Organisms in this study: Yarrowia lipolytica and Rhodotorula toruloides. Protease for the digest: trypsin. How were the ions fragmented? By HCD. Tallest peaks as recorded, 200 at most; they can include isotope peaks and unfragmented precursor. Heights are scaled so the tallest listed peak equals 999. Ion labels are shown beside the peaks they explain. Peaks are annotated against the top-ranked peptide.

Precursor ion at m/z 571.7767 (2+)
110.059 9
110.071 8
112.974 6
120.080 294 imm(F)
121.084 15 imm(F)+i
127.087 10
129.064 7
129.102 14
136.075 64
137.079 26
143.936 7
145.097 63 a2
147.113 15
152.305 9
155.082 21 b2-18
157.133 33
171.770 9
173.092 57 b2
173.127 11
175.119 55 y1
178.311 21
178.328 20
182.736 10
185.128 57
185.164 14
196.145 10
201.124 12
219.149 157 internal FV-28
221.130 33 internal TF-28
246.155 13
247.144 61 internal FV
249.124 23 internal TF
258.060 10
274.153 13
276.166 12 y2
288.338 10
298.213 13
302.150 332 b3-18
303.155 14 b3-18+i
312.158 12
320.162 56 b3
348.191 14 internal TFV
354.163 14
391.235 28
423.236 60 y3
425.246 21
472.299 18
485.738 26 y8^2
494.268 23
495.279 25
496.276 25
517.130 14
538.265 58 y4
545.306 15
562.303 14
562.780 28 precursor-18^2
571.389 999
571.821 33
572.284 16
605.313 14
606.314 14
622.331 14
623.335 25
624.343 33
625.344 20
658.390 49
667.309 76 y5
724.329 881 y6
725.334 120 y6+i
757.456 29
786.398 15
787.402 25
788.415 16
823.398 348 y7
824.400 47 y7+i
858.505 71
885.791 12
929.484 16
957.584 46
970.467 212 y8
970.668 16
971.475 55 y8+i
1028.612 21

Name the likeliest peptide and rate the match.
ATFVGEDFTR
Posterior probability: 99%
Alternative assignments: -

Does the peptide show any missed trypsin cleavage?
None were missed.

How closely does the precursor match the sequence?
By calculation the m/z is 571.7775, which means an error of -1.3 ppm.